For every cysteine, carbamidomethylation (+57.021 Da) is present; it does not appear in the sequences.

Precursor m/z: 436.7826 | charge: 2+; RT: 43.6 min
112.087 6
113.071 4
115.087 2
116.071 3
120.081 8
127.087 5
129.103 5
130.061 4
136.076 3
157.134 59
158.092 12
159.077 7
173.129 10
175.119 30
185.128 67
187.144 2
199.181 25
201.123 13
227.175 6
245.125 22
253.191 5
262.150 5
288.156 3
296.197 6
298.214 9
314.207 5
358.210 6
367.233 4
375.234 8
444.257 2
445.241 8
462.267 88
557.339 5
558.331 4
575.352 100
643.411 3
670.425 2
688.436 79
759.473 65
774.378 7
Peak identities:
175.119	y1 +R
262.150	y2 +S
375.234	y3 +L
462.267	y4 +S
575.352	y5 +I
688.436	y6 +I
759.473	y7 +A
185.128	b2 +IA
298.214	b3 +I
158.092	y1-NH3
245.125	y2-NH3
358.210	y3-NH3
444.257	y4-H2O
445.241	y4-NH3
557.339	y5-H2O
670.425	y6-H2O
157.134	a2
173.129	IS-CO internal
199.181	II-CO internal
201.123	IS internal
227.175	II internal
288.156	SLS internal
296.197	IIS-H2O internal
314.207	IIS internal
112.087	R-NH3 immonium
Peptide candidates:
#1 IAIISLSR - 0.70
#2 LAIISLSR - 0.25
Measured neutral mass: 871.551 Da

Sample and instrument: The sample: organism: Treponema pedis; material: cell pellet. Proteolytic enzyme: trypsin. Source instrument: Q Exactive.